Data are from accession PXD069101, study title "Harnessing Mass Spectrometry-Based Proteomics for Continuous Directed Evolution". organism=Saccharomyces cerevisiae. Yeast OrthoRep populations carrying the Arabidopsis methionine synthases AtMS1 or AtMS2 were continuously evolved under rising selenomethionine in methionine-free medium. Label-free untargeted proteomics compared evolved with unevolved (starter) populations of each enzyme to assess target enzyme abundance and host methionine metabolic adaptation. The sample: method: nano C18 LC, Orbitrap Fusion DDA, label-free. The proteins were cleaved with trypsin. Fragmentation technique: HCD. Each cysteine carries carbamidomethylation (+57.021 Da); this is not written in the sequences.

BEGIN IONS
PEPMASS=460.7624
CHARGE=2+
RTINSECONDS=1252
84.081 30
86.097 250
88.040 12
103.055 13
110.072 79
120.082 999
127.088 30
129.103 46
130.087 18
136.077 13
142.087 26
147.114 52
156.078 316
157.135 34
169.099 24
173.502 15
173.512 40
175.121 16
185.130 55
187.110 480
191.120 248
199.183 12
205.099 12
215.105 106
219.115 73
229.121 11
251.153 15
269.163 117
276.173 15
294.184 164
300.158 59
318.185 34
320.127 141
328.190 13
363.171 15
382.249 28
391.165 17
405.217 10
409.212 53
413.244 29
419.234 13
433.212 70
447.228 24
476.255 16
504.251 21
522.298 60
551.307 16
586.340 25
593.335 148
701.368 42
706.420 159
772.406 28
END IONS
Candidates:
  DVIALDFK	confident
Modified residues: none; Elemental formula: C43H69N9O13; Theoretical neutral mass: 919.5015 Da; Error: +9.5 ppm; Share of listed intensity explained: 65%; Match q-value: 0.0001; Source protein: Protein FMP52, mitochondrial (FMP52, P40008); Protein positions: 135-142; Protein's organism: Saccharomyces cerevisiae; Observed mass: 919.510 Da
Fragment annotation: y1 at 147.114; y2 at 294.184; y3 at 409.212; y4 at 522.298; y5 at 593.335; y6 at 706.420; b2 at 215.105; b3 at 328.190; y1-H2O at 129.103; y1-NH3 at 130.087; y2-H2O at 276.173; a1 at 88.040; a2 at 187.110; IA-CO internal at 157.135; IA internal at 185.130; LD internal at 229.121; ALD internal at 300.158; IALD internal at 413.244; ALDF internal at 447.228; Imm-K-NH3 at 84.081; Imm-L/I at 86.097; Imm-F at 120.082